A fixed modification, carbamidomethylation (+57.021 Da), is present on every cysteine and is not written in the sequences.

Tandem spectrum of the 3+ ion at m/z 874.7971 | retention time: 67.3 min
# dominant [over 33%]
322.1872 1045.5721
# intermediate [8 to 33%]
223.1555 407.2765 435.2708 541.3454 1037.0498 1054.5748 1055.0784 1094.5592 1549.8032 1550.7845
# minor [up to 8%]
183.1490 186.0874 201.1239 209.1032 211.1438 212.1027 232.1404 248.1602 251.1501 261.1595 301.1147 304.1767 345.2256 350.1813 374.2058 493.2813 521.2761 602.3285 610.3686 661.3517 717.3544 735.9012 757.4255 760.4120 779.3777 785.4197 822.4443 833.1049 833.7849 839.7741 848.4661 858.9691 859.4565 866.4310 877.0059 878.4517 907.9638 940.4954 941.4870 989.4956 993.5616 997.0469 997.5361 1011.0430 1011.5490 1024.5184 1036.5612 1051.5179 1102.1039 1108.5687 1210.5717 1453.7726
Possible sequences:
- IAHIPLYFVNAQFPRFS(ph)PVLGR - 98%
PTMs: phosphorylation on S17
Share of listed intensity explained: 68%
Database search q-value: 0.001
Protein: Aladin (AAAS, Q9NRG9)
Taxon: Homo sapiens
Ions assigned:
m/z 322.1872: b3
m/z 1045.5721: y18-H3PO4²⁺
m/z 1094.5592: y18²⁺
m/z 541.3454: y5
m/z 223.1555: internal-HI-CO
m/z 435.2708: b4
m/z 407.2765: a4
m/z 1102.1039: y19-H3PO4²⁺
m/z 251.1501: internal-HI
m/z 232.1404: y2
m/z 374.2058: internal-PLY
m/z 304.1767: b3-H2O
m/z 521.2761: internal-PLYF
m/z 211.1438: internal-IP
m/z 940.4954: y16-H3PO4²⁺
m/z 183.1490: internal-IP-CO
m/z 989.4956: y16²⁺
m/z 997.0469: y17-H3PO4²⁺
m/z 345.2256: y3
m/z 858.9691: y15-H3PO4²⁺
m/z 1108.5687: y9
m/z 209.1032: internal-AH
m/z 907.9638: y15²⁺
m/z 186.0874: internal-NA
m/z 735.9012: y13-H3PO4²⁺
m/z 610.3686: y6-H3PO4

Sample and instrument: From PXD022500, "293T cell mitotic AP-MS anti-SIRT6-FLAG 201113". In terms of species, the sample is from Homo sapiens. Protein digestion was performed with trypsin. Instrument: Q Exactive HF; fragmentation: HCD.